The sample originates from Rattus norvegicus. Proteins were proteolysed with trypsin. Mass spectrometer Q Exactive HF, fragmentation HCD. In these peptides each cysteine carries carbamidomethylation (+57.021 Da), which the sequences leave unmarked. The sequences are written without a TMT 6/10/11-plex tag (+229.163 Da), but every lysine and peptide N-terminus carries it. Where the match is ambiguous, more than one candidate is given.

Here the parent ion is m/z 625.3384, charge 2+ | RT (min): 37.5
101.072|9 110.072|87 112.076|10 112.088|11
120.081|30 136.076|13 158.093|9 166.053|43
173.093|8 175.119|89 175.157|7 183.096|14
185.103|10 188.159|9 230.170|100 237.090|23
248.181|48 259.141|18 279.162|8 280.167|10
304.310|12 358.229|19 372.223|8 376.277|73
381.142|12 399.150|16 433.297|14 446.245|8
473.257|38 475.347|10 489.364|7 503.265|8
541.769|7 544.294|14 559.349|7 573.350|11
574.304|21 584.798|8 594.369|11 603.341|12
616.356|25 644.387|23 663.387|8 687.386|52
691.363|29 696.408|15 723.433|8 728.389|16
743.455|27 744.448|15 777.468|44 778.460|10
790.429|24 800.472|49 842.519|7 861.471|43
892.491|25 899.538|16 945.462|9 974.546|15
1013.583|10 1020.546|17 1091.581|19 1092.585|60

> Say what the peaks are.
166.053 [y(1)]; 237.090 [y(2)]; 446.245 [b(2)]; 503.265 [b(3)]; 574.304 [b(4)]; 687.386 [b(5)]; 800.472 [b(6)]; 899.538 [b(7)]; 1013.583 [b(8)]; 173.093 [y(2)-CH4SO]; 230.170 [cleaved tag]

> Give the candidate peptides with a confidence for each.
#1 TDGALLVNAM[Oxidation], 0.99

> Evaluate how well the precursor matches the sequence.
A theoretical m/z of 625.3366 puts the error at +2.9 ppm.

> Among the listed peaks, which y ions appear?
y1 and y2.